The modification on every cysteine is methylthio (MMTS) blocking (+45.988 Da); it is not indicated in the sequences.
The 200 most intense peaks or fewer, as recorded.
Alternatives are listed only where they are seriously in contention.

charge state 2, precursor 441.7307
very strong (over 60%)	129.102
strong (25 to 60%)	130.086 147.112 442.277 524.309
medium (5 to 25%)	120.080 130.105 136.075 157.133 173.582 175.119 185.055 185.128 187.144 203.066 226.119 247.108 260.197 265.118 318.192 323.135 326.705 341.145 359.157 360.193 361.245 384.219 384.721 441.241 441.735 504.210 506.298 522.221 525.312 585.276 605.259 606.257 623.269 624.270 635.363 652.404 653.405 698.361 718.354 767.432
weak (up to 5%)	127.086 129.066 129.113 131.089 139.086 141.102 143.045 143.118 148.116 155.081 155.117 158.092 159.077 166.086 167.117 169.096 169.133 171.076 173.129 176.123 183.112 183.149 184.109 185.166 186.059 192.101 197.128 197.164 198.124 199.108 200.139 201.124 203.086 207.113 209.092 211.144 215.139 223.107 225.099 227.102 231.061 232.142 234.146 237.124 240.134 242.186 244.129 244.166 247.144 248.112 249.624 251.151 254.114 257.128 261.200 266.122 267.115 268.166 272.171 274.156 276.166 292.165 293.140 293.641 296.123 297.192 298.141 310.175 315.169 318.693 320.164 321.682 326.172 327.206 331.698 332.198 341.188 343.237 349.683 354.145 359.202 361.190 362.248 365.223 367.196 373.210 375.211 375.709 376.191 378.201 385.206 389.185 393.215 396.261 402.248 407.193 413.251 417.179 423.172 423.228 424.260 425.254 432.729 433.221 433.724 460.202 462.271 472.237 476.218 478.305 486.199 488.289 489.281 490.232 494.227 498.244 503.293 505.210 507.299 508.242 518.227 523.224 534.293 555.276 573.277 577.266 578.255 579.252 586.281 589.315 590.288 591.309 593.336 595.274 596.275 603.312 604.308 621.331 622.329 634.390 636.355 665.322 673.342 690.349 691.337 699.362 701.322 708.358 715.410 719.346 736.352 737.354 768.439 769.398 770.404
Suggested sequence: DDKYTLK (confidence 0.99)
Mods: none | Matched intensity: 61% | Observed mass: 881.447 Da | Cleavage: one end was not made by the enzyme | Order not fixed by the main ion series: none
Interpreted peaks:
- 129.102: y1-H2O
- 130.086: y1-NH3
- 130.105: y1-H2O+i
- 131.089: y1-NH3+i
- 136.075: imm Y
- 147.112: y1
- 148.116: y1+i
- 187.144: internal TL-CO
- 197.128: internal TL-H2O
- 203.066: a2
- 215.139: internal TL
- 231.061: b2
- 237.124: internal YT-CO
- 242.186: y2-H2O
- 244.129: internal DK
- 247.108: internal YT-H2O
- 248.112: internal YT-H2O+i
- 260.197: y2
- 261.200: y2+i
- 265.118: internal YT
- 266.122: internal YT+i
- 292.165: internal KY
- 318.192: y5-NH3^2
- 318.693: y5-NH3^2+i
- 326.705: y5^2
- 327.206: y5^2+i
- 341.145: b3-H2O
- 343.237: y3-H2O
- 359.157: b3
- 360.193: internal YTL-H2O
- 361.245: y3
- 362.248: y3+i
- 375.211: y6-H2O^2
- 375.709: y6-H2O^2+i
- 378.201: internal YTL
- 384.219: y6^2
- 384.721: y6^2+i
- 393.215: internal KYT
- 407.193: internal DKY
- 432.729: precursor-H2O^2
- 433.221: precursor-NH3^2
- 433.724: precursor-NH3^2+i
- 441.735: precursor^2
- 494.227: a4
- 504.210: b4-H2O
- 505.210: b4-H2O+i
- 506.298: y4-H2O
- 507.299: y4-H2O+i
- 508.242: internal DKYT
- 522.221: b4
- 523.224: b4+i
- 524.309: y4
- 525.312: y4+i
- 595.274: a5
- 596.275: a5+i
- 605.259: b5-H2O
- 606.257: b5-H2O+i
- 623.269: b5
- 624.270: b5+i
- 634.390: y5-H2O
- 652.404: y5
- 653.405: y5+i
- 708.358: a6
- 736.352: b6
- 737.354: b6+i
- 767.432: y6
- 768.439: y6+i

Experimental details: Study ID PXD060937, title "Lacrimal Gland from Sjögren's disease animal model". The sample was prepared from Mus musculus. Conditions of this sample: material: lacrimal gland; strain: BALB/c; health: healthy control; time: 38 weeks of age; extract: urea lysate, S-Trap tryptic digest. Digest: trypsin. Spectra were recorded on Orbitrap Fusion ETD using HCD fragmentation.